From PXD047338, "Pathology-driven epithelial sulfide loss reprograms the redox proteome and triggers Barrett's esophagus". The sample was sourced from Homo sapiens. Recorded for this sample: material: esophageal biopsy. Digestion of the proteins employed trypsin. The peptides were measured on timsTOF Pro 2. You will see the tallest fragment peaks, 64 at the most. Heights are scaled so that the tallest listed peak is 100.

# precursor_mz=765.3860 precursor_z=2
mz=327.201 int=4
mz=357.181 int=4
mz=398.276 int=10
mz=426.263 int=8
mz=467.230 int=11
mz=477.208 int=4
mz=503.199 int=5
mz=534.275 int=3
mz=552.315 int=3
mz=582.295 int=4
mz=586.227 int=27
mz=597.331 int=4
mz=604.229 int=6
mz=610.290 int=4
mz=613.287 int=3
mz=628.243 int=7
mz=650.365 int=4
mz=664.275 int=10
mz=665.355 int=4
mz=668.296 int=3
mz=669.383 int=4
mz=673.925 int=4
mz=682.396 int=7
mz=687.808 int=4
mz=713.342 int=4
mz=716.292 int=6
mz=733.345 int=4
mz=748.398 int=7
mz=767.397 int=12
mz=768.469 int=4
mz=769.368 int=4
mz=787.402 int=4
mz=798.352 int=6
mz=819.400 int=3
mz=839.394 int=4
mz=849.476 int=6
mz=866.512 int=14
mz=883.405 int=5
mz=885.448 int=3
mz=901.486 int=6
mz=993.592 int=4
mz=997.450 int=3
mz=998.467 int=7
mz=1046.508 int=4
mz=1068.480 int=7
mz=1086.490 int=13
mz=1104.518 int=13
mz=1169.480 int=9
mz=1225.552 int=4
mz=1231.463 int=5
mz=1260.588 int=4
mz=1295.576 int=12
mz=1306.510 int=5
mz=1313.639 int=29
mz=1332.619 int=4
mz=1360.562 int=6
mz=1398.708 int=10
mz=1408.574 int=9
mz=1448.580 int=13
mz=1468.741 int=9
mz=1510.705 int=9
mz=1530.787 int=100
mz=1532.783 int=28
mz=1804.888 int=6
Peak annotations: y9 = 1104.518, y11 = 1260.588, b4 = 327.201, b5 = 426.263, b8 = 682.396, b10 = 866.512, b8-NH3 = 665.355, b10-NH3 = 849.476, a5 = 398.276
Peptide call: VVAGVANALAHKY[Phospho]H
Probability correct: 0.50
Also possible: -
Precursor neutral mass: 1528.757 Da